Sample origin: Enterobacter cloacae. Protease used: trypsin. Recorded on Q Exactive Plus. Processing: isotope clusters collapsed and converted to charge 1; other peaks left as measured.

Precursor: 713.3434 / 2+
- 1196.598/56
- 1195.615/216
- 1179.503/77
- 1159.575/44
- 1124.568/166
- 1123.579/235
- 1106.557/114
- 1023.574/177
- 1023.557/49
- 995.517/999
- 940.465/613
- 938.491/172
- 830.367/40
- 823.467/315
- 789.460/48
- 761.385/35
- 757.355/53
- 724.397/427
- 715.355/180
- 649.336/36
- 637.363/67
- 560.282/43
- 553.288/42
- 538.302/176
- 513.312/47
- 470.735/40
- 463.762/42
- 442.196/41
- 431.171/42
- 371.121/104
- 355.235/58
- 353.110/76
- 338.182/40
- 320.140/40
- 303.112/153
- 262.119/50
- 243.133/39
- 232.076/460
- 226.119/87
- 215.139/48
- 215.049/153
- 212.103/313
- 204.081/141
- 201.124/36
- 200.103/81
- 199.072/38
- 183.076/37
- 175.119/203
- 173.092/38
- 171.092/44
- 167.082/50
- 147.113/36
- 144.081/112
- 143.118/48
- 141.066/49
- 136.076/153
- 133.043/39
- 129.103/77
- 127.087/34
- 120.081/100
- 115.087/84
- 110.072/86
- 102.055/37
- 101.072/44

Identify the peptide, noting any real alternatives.
* AC[+57.0215]AQGDVSVSLYR (0.99)

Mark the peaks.
995.517  y9
232.076  b2
724.397  y6
823.467  y7
1123.579  y10
175.119  y1
538.302  y4
938.491  y8
136.076  imm(Y)
303.112  b3
204.081  a2
1106.557  y10-NH3
200.103  int(AQ)
637.363  y5
101.072  imm(Q)
431.171  b4
553.288  y10-H2O^2+
338.182  y2
133.043  imm(C(cam))
201.124  int(SL)